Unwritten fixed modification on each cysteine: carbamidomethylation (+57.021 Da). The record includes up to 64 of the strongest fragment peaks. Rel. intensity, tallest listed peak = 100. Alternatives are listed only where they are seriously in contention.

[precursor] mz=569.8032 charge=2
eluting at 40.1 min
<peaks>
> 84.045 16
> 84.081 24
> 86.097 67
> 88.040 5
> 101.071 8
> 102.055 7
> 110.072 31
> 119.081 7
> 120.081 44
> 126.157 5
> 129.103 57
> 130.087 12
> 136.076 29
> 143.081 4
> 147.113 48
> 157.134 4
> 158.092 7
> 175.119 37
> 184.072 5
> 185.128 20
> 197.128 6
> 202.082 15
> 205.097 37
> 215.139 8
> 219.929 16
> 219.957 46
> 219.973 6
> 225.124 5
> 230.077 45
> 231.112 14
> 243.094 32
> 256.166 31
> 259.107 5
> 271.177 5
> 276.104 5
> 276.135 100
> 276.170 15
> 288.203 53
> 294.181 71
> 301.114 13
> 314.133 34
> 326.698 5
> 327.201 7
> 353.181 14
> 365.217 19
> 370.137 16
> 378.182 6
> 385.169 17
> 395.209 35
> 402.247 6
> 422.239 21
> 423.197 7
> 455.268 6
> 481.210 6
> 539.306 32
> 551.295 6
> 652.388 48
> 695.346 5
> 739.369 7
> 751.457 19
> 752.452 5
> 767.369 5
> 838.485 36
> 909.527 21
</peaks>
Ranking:
1. NDASVLHNLR, probability 99%
PTMs: none
Chemical formula: C47H79N17O16
Precursor error: +2.4 ppm
Explained intensity: 35%
Backbone bonds with an ion: 8 of 9
Observed mass: 1137.592 Da
Termini: one end was not made by the enzyme
Fragment matches: 86.10 imm. L/I | 88.04 imm. D | 110.07 imm. H | 158.09 y1-NH3 | 175.12 y1 | 202.08 a2 | 230.08 b2 | 271.18 y2-NH3 | 288.20 y2 | 301.11 b3 | 326.70 y5(2+) | 370.14 b4-H2O | 402.25 y3 | 455.27 y8(2+) | 539.31 y4 | 652.39 y5 | 751.46 y6 | 838.49 y7 | 909.53 y8

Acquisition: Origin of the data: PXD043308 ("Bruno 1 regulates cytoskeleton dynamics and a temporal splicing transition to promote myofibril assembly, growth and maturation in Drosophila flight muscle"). The sample was prepared from Drosophila melanogaster. Conditions of this sample: material: flight muscle. Proteins were subjected to digestion with trypsin. Instrument: Q Exactive HF; fragmentation: HCD.